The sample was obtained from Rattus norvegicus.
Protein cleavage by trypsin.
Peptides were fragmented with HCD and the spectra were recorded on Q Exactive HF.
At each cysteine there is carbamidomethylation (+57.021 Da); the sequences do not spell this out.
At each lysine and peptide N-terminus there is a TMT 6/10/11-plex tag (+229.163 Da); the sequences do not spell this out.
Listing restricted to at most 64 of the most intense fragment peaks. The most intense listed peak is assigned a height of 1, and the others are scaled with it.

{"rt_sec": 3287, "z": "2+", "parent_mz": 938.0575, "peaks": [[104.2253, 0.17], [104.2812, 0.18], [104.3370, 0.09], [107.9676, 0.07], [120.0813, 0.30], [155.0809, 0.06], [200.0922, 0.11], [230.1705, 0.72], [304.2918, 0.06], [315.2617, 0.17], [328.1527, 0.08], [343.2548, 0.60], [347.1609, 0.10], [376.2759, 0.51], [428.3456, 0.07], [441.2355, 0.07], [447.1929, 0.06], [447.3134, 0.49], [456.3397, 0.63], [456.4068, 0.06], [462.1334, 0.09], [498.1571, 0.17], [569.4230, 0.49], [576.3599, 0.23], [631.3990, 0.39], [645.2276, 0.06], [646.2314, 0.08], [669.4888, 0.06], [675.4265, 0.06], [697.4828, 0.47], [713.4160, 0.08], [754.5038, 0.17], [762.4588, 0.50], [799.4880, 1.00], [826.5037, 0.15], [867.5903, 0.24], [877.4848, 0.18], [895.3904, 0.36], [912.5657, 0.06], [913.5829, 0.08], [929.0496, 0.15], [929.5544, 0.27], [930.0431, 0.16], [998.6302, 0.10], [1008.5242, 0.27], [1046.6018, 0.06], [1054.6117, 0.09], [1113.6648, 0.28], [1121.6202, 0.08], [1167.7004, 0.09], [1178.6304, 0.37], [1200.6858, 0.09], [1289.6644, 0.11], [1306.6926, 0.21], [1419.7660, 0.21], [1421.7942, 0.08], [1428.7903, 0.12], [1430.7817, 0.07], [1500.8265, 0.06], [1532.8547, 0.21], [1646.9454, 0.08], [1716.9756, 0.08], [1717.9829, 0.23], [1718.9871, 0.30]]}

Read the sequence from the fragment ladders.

Since the precursor at m/z 938.0575 has charge 2+, its neutral mass is 1874.100 Da.

Take water plus a proton (19.018) as the start and read the y series from the C-terminus:
y1 376.2759: +357.2581 = K(+229.16)
y2 447.3134: +71.0375 = A
y3 576.3599: +129.0465 = E
y4 675.4265: +99.0666 = V
y5 762.4588: +87.0323 = S
y6 877.4848: +115.0260 = D
y7 1008.5242: +131.0394 = M
y8 1121.6202: +113.0960 = L/I
y9 1178.6304: +57.0102 = G
y10 1306.6926: +128.0622 = Q
y11 1419.7660: +113.0734 = L/I
y12 1532.8547: +113.0887 = L/I
From the final y ion to the full peptide (MH+): 342.25 = L/I with the terminal +229.16

b ladder, starting at 1.007 for a proton, read from the N-terminus:
b1 343.2548: +342.2475 = L/I with the terminal +229.16
b2 456.3397: +113.0849 = L/I
b3 569.4230: +113.0833 = L/I
b4 697.4828: +128.0598 = Q
b5 754.5038: +57.0210 = G
b6 867.5903: +113.0865 = L/I
b7 998.6302: +131.0399 = M
b8 1113.6648: +115.0346 = D
b9 1200.6858: +87.0210 = S
b11 1428.7903: +228.1045 = perhaps D + L/I, or E + V, or M + P, or N + N (order unknown)
Remainder from the last b ion to MH+ minus water: 428.31 = perhaps A + K(+229.16) (order unknown)

Sequence matched: LLLQGLMDSVEAK (theoretical mass 1874.095 Da). Telling L from I takes more than these masses.

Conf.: firm
Identified fragments: 230.1705 whole tag, 456.3397 b2, 343.2548 b1, 376.2759 y1, 762.4588 y5, 569.4230 b3, 447.3134 y2, 697.4828 b4, 1178.6304 y9, 1113.6648 b8, 929.5544 parent-NH3^2, 1008.5242 y7, 867.5903 b6, 576.3599 y3, 1306.6926 y10, 1419.7660 y11, 1532.8547 y12, 877.4848 y6, 754.5038 b5, 315.2617 a1, 929.0496 parent-H2O^2, 1428.7903 b11, 1289.6644 y10-NH3, 998.6302 b7, 1200.6858 b9, 1121.6202 y8, 428.3456 a2, 447.1929 LMDS internal, 669.4888 a4, 675.4265 y4